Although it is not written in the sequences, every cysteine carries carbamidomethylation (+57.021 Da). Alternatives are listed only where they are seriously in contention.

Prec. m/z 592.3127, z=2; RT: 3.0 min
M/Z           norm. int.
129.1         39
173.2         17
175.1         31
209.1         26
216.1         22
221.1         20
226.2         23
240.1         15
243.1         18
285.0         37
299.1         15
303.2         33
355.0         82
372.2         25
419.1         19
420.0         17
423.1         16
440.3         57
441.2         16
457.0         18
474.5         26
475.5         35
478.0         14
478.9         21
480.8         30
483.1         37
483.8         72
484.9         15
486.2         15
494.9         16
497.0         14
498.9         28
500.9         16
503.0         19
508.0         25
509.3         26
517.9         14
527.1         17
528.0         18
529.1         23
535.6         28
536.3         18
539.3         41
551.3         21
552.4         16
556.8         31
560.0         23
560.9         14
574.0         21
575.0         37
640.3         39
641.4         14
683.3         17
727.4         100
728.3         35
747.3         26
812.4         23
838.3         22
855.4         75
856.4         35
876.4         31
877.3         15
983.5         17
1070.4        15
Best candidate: LSQQSTVHQR
Reliability: 99%
Modifications: none | Chemical formula: C48H82N18O17 | Calculated monoisotopic mass: 1182.6105 Da | Error: +0.3 ppm | Matched intensity: 30% | Cleavages seen: 9 of 9 | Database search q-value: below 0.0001 | Protein match: UvrABC system protein C (uvrC, P0A8G2) | Taxon: Escherichia coli | Residues whose order the peaks leave open: none
Peak identities: 727.4 -> y6; 855.4 -> y7; 440.3 -> y3; 539.3 -> y4; 640.3 -> y5; 856.4 -> y7 13C; 728.3 -> y6 13C; 303.2 -> y2; 175.1 -> y1; 983.5 -> y8; 173.2 -> a2; 441.2 -> y3 13C; 1070.4 -> y9; 641.4 -> y5 13C

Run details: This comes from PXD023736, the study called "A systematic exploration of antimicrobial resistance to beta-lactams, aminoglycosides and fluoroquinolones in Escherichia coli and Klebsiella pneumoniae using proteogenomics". Sample organism: Escherichia coli. Sample conditions: material: cell pellet; medium: Mueller-Hinton II broth; time: overnight culture. The protease used was trypsin. Fragmentation was carried out by HCD, with Orbitrap Fusion Lumos as the instrument. MS2 resolution: low (0.5 m/z tolerance).